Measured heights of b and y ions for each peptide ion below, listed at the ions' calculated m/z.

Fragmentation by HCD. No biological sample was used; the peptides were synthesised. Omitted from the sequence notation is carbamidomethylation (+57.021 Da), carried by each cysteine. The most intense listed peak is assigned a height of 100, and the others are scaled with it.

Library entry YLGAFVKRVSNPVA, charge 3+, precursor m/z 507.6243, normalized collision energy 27
189.123  2 [y2]
277.155  15 [b2]
286.176  3 [y3]
334.176  2 [b3]
618.348  100 [b11^2]
622.859  29 [y12^2]
666.875  8 [b12^2]
679.401  5 [y13^2]
716.409  4 [b13^2]

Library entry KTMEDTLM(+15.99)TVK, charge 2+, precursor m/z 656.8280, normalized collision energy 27
147.113  32 [y1]
230.150  16 [b2]
246.181  13 [y2]
347.229  11 [y3]
361.190  5 [b3]
483.717  5 [b8^2]
490.233  7 [b4]
494.264  10 [y4]
605.260  14 [b5]
708.396  15 [y6]
819.392  14 [b7]
823.423  29 [y7]
952.466  46 [y8]
966.427  11 [b8]
1067.475  16 [b9]
1083.506  80 [y9]
1166.543  31 [b10]
1184.554  100 [y10]

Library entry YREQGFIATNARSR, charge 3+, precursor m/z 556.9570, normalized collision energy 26
175.119  27 [y1]
245.148  9 [y4^2]
262.151  12 [y2]
320.172  17 [b2]
352.694  13 [y6^2]
388.212  17 [y7^2]
391.185  17 [b6^2]
444.754  10 [y8^2]
447.727  15 [b7^2]
449.214  11 [b3]
483.246  16 [b8^2]
518.288  6 [y9^2]
533.769  7 [b9^2]
546.799  28 [y10^2]
603.332  10 [y5]
610.828  43 [y11^2]
634.294  16 [b5]
675.350  100 [y12^2]
704.360  28 [b12^2]
753.400  7 [y13^2]
775.417  7 [y7]
781.363  44 [b6]
894.447  20 [b7]
965.484  15 [b8]

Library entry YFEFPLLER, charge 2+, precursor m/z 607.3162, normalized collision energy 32
175.119  10 [y1]
304.162  3 [y2]
311.139  47 [b2]
314.195  10 [y5^2]
387.729  4 [y6^2]
417.246  5 [y3]
440.182  22 [b3]
530.330  5 [y4]
587.250  1 [b4]
627.382  100 [y5]
774.451  56 [y6]
903.493  90 [y7]
1050.562  16 [y8]

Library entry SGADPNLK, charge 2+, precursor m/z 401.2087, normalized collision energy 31
145.061  45 [b2]
147.113  39 [y1]
216.098  10 [b3]
236.150  3 [y4^2]
260.197  24 [y2]
331.125  3 [b4]
374.240  9 [y3]
471.293  100 [y4]
586.320  19 [y5]
657.357  11 [y6]
714.378  15 [y7]

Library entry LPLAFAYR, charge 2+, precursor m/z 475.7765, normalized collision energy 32
175.119  9 [y1]
211.144  41 [b2]
278.648  1 [y4^2]
324.228  4 [b3]
338.182  3 [y2]
370.708  1 [y6^2]
395.265  3 [b4]
409.219  11 [y3]
419.235  52 [y7^2]
542.334  1 [b5]
556.288  36 [y4]
627.325  100 [y5]
740.409  68 [y6]
837.462  22 [y7]

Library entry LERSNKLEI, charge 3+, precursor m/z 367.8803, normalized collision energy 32
132.102  45 [y1]
243.134  100 [b2]
261.145  11 [y2]
364.706  66 [b6^2]
399.235  8 [b3]
421.248  17 [b7^2]
430.253  11 [y7^2]
485.769  21 [b8^2]
486.267  28 [b4]
494.775  31 [y8^2]
502.324  8 [y4]
600.310  26 [b5]
728.405  60 [b6]